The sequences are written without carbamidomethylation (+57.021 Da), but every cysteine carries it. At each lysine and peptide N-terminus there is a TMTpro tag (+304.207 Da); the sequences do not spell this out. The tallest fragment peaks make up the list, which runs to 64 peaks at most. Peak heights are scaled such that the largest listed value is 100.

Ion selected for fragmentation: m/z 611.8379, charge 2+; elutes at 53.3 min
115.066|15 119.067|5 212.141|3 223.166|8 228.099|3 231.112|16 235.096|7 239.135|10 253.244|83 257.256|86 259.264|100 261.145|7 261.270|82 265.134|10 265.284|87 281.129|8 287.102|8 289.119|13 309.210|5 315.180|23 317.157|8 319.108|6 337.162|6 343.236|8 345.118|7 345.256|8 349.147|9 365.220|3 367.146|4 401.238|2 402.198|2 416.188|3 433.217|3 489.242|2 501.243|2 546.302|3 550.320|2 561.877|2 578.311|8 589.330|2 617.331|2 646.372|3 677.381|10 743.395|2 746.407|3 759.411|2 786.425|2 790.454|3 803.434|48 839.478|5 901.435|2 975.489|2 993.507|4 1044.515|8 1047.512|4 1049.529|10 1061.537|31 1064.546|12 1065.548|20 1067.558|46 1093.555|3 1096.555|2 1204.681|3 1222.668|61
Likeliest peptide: DGTVLSGGGR
Match confidence: 90%
Molecular formula: C44[13C]7H88N14[15N]2O18 | Monoisotopic mass: 1221.6638 Da | Error: -2.1 ppm | Measured neutral mass: 1221.661 Da | Stretches of unproven order: S6-R10
Matched peaks: 433.217 -> y5; 546.302 -> y6; 746.407 -> y8; 803.434 -> y9; 578.311 -> b3; 677.381 -> b4; 790.454 -> b5; 416.188 -> y5-NH3; 786.425 -> y9-NH3; 550.320 -> a3; 1222.668 -> precursor

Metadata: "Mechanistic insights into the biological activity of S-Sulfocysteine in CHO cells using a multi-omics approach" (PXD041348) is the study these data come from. The biological source of the sample is Cricetulus griseus. The sample: run type: fraction series; strain: CHO-K1 GS; material: cells; extract: tryptic peptides, high pH reversed-phase fraction; fraction: fraction 2. The proteins had been digested by trypsin. Recorded on timsTOF Pro.